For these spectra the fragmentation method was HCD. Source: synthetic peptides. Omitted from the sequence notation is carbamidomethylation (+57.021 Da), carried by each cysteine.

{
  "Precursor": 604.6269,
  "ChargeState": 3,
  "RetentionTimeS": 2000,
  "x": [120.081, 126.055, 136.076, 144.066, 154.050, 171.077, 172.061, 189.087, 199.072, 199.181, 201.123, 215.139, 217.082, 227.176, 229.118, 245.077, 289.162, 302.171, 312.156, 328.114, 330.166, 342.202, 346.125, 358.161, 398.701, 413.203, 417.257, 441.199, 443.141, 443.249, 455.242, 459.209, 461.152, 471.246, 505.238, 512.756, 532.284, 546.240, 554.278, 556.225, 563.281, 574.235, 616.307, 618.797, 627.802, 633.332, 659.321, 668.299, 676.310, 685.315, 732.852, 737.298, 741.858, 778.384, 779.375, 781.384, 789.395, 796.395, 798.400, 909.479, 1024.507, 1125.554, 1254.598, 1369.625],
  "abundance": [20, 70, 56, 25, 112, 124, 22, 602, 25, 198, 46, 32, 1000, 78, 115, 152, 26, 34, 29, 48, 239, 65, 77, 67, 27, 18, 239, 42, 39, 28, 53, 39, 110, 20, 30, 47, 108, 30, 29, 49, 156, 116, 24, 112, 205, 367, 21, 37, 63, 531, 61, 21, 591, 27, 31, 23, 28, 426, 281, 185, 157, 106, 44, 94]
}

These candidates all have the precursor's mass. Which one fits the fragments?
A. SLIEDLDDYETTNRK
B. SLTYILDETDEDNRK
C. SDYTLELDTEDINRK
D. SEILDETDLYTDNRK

It's D: SEILDETDLYTDNRK. The b and y ions that match come to 7 for A, 4 for B, 1 for C and 20 for D.

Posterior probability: 99%
Peak annotations:
217.082,b2
189.087,a2
741.858,y12^2+
685.315,y11^2+
796.395,y6
633.332,y5
798.400,y13^2+
330.166,b3
417.257,y3
627.802,y10^2+
199.181,internal IL-CO
909.479,y7
1024.507,y8
563.281,y9^2+
245.077,internal DE
229.118,internal LD
618.797,y10-H2O^2+
461.152,internal DETD
532.284,y4
1125.554,y9
1369.625,y11
227.176,internal IL
346.125,internal DET
358.161,internal LDE
342.202,internal ILD
676.310,y11-H2O^2+
732.852,y12-H2O^2+
136.076,imm Y
455.242,y7^2+
328.114,internal DET-H2O
512.756,y8^2+
201.123,internal LD-CO
1254.598,y10
459.209,internal LDET
302.171,a3
779.375,y6-NH3
312.156,b3-H2O
554.278,y9-H2O^2+
443.249,b4
789.395,y13-H2O^2+
778.384,y6-H2O
398.701,y6^2+
199.072,b2-H2O
616.307,y5-NH3
471.246,internal EILD